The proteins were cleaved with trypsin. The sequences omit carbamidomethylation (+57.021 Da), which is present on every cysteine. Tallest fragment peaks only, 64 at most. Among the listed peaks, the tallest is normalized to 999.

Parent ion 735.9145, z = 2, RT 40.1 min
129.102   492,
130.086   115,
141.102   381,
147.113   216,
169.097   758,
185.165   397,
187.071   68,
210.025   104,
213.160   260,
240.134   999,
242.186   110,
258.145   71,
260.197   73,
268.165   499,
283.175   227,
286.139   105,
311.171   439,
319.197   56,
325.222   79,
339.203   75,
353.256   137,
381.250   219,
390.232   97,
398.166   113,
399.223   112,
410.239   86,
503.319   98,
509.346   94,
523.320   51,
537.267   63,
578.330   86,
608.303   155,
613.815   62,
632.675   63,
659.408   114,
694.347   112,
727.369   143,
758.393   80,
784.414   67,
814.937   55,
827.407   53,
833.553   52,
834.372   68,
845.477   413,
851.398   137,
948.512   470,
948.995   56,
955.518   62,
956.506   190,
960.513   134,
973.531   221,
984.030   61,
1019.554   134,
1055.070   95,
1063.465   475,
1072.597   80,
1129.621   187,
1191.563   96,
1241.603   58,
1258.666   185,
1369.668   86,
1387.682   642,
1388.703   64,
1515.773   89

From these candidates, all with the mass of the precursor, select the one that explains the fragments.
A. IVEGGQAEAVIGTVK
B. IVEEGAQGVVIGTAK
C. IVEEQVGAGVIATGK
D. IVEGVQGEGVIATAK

Chosen: D (IVEGVQGEGVIATAK).

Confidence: almost certain, 99%
Assignments:
m/z 129.102: y1-H2O
m/z 130.086: y1-NH3
m/z 147.113: y1
m/z 185.165: a2
m/z 213.160: b2
m/z 286.139: internal-VEG
m/z 319.197: y3
m/z 390.232: y4
m/z 399.223: b4
m/z 503.319: y5
m/z 659.408: y7
m/z 845.477: y9
m/z 955.518: y10-H2O
m/z 956.506: y10-NH3
m/z 973.531: y10
m/z 1072.597: y11
m/z 1129.621: y12
m/z 1258.666: y13